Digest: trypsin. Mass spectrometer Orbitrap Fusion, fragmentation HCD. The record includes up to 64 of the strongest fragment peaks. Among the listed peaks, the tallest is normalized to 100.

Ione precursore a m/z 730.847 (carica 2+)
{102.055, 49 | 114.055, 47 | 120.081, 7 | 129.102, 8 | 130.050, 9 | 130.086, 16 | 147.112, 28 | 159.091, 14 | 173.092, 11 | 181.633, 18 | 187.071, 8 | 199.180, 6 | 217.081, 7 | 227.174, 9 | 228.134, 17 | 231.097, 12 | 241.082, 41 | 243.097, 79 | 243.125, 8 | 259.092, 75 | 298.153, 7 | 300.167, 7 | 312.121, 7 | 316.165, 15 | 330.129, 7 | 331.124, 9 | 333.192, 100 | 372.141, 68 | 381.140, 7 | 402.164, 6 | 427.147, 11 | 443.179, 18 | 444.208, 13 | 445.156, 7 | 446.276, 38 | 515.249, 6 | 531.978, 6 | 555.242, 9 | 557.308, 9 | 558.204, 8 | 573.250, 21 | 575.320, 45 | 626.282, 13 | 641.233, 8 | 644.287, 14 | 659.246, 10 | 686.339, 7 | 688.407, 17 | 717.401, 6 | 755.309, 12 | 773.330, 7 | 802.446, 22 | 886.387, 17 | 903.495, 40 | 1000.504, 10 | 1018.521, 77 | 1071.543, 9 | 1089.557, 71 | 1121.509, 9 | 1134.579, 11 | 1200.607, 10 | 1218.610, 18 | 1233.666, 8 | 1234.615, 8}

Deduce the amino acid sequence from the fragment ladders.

The precursor m/z of 730.847 at charge 2+ translates to a neutral mass of 1459.679 Da.

We read the y series from the C-terminus, starting from water plus a proton (19.018):
y1 147.112: +128.094 = K
y2 333.192: +186.080 = W
y3 446.276: +113.084 = L/I
y4 575.320: +129.044 = E
y5 688.407: +113.087 = L/I
y6 802.446: +114.039 = N
y7 903.495: +101.049 = T
y8 1018.521: +115.026 = D
y9 1089.557: +71.036 = A
y10 1218.610: +129.053 = E
Difference between MH+ and the last y ion: 242.08 = a gap, not read here

Reading from the N-terminal end, the b series starts at a proton (1.007):
b1 114.055: +113.048 = A with the terminal +42.01
b2 243.097: +129.042 = E
b3 372.141: +129.044 = E
b4 443.179: +71.038 = A
b5 558.204: +115.025 = D
b6 659.246: +101.042 = T
b8 886.387: +227.141 = tentatively A + R, or L/I + N, or Q + V, order unknown

The match is the peptide (+42.01)-AEEADTNIEIWK. Its calculated mass is 1459.683 Da. The masses do not tell L from I, so that choice is not read from the ladders.

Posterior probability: 99%
Fragment annotation: y1 = 147.112, y2 = 333.192, y3 = 446.276, y4 = 575.320, y5 = 688.407, y6 = 802.446, y7 = 903.495, y8 = 1018.521, y9 = 1089.557, y10 = 1218.610, b1 = 114.055, b2 = 243.097, b3 = 372.141, b4 = 443.179, b5 = 558.204, b6 = 659.246, b8 = 886.387, y1-H2O = 129.102, y1-NH3 = 130.086, y2-NH3 = 316.165, y4-H2O = 557.308, y8-H2O = 1000.504, y9-H2O = 1071.543, int. AD = 187.071, int. DT = 217.081, int. NI = 228.134, int. EE-CO = 231.097, int. EE-H2O = 241.082, int. EE = 259.092, int. EEA-H2O = 312.121, int. EEA = 330.129, int. DTN = 331.124, int. ADTN = 402.164, int. DTNI = 444.208, int. EEAD = 445.156, imm(E) = 102.055, imm(W) = 159.091